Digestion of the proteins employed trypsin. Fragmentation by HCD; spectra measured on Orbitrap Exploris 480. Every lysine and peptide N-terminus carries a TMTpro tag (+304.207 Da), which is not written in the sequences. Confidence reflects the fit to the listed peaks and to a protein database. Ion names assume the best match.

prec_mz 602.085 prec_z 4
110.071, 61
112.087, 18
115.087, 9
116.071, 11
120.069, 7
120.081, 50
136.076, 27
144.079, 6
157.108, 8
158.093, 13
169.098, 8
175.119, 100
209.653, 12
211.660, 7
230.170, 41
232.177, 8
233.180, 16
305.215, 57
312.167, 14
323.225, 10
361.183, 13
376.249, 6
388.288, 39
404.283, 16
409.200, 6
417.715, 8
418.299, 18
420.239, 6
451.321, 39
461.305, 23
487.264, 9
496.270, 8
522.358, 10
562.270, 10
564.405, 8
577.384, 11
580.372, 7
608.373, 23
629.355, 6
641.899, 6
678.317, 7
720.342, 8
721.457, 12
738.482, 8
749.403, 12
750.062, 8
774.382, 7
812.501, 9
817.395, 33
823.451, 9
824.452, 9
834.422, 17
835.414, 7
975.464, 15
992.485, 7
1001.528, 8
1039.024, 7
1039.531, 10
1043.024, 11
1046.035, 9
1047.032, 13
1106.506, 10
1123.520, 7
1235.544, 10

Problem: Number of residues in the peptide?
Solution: Length: 16 residues.

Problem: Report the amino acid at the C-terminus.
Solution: Arginine (R).

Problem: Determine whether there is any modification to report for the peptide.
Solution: No, nothing to report.

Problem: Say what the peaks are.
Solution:
- 175.12: y1
- 361.18: y3
- 834.42: y7
- 417.72: y7^2
- 992.49: y9
- 562.27: y10^2
- 1001.53: y15^2
- 404.28: b1
- 461.31: b2
- 608.37: b3
- 721.46: b4
- 577.38: b5^2
- 641.90: b6^2
- 157.11: y1-18
- 158.09: y1-17
- 720.34: y6-17
- 817.40: y7-17
- 409.20: y7-17^2
- 975.46: y9-17
- 1106.51: y10-17
- 1235.54: y11-17
- 580.37: a3
- 112.09: R-17 immonium
- 120.08: F immonium
- 136.08: Y immonium
- 305.22: tag ion

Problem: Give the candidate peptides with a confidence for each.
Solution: VGFLKEMGTPGYRGER (99%)

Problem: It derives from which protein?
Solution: Ribosomal protein uL30-like (RPL7L1, Q6DKI1), residues 231 to 246.

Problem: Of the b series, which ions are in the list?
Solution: b1, b2, b3, b4, b5 and b6.

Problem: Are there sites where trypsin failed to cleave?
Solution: Yes: after K5 and R13 (2 in all).